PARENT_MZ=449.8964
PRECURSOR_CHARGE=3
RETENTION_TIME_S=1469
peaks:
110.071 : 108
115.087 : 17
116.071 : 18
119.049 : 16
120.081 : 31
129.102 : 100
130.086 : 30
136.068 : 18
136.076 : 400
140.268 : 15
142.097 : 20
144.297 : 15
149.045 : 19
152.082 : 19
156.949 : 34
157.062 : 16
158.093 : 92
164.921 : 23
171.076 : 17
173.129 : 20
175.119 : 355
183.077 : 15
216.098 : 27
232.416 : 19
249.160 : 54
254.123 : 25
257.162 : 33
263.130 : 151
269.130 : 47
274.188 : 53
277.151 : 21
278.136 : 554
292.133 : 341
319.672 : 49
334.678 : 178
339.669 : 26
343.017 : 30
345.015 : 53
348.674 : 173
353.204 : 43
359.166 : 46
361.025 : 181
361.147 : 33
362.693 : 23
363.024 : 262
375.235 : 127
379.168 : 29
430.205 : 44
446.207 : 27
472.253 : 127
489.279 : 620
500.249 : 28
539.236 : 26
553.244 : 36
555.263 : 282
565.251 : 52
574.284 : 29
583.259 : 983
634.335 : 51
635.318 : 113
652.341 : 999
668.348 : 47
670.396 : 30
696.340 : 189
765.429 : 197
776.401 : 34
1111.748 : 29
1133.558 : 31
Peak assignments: y1 = 175.119 | y2 = 274.188 | y3 = 375.235 | y4 = 489.279 | y5 = 652.341 | y6 = 765.429 | b3 = 359.166 | b5 = 583.259 | b5(2+) = 292.133 | b6 = 696.340 | b6(2+) = 348.674 | b7(2+) = 430.205 | y1-NH3 = 158.093 | y2-NH3 = 257.162 | y4-NH3 = 472.253 | y5-H2O = 634.335 | y5-NH3 = 635.318 | b5-H2O = 565.251 | b6-H2O(2+) = 339.669 | a5 = 555.263 | a6 = 668.348 | internal NT = 216.098 | imm H = 110.071 | imm Y = 136.076
Suggested sequence: SN[+0.9840]RSHLYNTVR
Estimated confidence: very strong
Monoisotopic mass: 1346.6691 Da
Error: -1.3 ppm
Share of listed intensity explained: 69%
Taxon: Homo sapiens
Order taken from the database: S1-R3, S4-H5

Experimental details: Sample organism: Homo sapiens. The sample was digested using trypsin. The method of fragmentation was HCD.